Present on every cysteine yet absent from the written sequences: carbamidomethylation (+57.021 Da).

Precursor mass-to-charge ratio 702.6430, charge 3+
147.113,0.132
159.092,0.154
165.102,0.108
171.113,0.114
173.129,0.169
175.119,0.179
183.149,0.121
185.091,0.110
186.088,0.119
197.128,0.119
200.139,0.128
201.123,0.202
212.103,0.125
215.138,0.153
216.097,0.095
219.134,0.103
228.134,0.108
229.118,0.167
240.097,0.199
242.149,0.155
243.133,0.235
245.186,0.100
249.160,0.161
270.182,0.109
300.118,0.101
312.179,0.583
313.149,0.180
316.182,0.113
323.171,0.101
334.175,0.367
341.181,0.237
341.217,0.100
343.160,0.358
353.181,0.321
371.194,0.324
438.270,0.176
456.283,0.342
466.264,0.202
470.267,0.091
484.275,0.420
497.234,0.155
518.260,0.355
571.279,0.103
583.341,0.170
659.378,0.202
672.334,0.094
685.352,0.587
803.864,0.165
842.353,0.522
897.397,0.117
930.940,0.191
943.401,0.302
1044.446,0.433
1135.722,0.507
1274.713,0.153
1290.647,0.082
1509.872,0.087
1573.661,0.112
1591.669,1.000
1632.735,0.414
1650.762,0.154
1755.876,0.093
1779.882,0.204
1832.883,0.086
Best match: QGSLEPSDTFTTGGWDDHR
Certainty: fairly high, 90%
Precursor error: -0.7 ppm
Share of listed intensity explained: 28%
Protein: Nucleoporin Nup43 (NEMVEDRAFT_v1g235867, A7SRW2)
Location: 26-44
Peak annotations: {"159.092": "Imm-W", "175.119": "y1+", "186.088": "b2+", "216.097": "int(TGG)", "300.118": "int(PSD)", "312.179": "y2+", "497.234": "b5-H2O+", "842.353": "y7+", "897.397": "b9-H2O+", "943.401": "y8+", "1044.446": "y9+", "1573.661": "y14-H2O+", "1591.669": "y14+"}

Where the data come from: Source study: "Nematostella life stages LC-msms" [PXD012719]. Origin (species): Nematostella vectensis. enzyme=trypsin. Instrument = Q Exactive. Where isotope peaks gave a fragment's charge, it was converted to its singly charged m/z.